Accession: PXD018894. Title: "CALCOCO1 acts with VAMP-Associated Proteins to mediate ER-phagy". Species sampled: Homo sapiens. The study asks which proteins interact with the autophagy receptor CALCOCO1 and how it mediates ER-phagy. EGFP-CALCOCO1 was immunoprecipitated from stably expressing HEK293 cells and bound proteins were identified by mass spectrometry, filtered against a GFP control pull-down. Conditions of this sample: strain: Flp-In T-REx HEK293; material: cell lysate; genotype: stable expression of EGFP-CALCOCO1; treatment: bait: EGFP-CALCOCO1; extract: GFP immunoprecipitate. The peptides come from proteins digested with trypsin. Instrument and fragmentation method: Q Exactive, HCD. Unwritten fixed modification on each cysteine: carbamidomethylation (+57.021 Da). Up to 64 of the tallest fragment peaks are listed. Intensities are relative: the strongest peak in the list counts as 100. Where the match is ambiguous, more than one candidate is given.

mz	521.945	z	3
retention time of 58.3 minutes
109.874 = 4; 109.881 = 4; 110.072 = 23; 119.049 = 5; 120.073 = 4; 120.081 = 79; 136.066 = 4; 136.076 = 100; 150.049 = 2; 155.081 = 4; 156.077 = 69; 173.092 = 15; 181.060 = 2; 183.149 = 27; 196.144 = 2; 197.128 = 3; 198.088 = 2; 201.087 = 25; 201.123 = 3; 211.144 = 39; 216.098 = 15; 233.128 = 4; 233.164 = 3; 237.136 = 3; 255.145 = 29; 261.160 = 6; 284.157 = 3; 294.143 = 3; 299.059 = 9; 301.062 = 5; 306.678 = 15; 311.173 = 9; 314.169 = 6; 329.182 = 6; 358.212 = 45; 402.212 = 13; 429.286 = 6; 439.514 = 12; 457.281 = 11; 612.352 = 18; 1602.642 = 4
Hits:
1) AELSQLFYPLFVH (prob. 99%)
Modified residues: none
Formula: C77H110N16O19
Intensity explained: 87%
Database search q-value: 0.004
From protein: Transcription initiation factor TFIID subunit 5 (TAF5, Q15542)
Organism: Homo sapiens
Neutral mass: 1562.813 Da
Specificity: one end was not made by the enzyme
Order taken from the database: A1-E2, S4-Y8, P9-L10
Ions assigned:
109.874 = 4 <?>; 109.881 = 4 <?>; 110.072 = 23 <imm. H>; 119.049 = 5 <?>; 120.073 = 4 <?>; 120.081 = 79 <imm. F>; 136.066 = 4 <?>; 136.076 = 100 <imm. Y>; 150.049 = 2 <?>; 155.081 = 4 <?>; 156.077 = 69 <y1>; 173.092 = 15 <a2>; 181.060 = 2 <?>; 183.149 = 27 <internal PL-CO>; 196.144 = 2 <?>; 197.128 = 3 <?>; 198.088 = 2 <internal SQ-H2O>; 201.087 = 25 <b2>; 201.123 = 3 <internal LS>; 211.144 = 39 <internal PL>; 216.098 = 15 <internal SQ>; 233.128 = 4 <?>; 233.164 = 3 <internal LF-CO>; 237.136 = 3 <y2-H2O>; 255.145 = 29 <y2>; 261.160 = 6 <internal LF>; 284.157 = 3 <?>; 294.143 = 3 <?>; 299.059 = 9 <?>; 301.062 = 5 <?>; 306.678 = 15 <y5++>; 311.173 = 9 <internal LSQ-H2O>; 314.169 = 6 <b3>; 329.182 = 6 <internal LSQ>; 358.212 = 45 <internal PLF>; 402.212 = 13 <y3>; 429.286 = 6 <?>; 439.514 = 12 <?>; 457.281 = 11 <internal PLFV>; 612.352 = 18 <y5>; 1602.642 = 4 <?>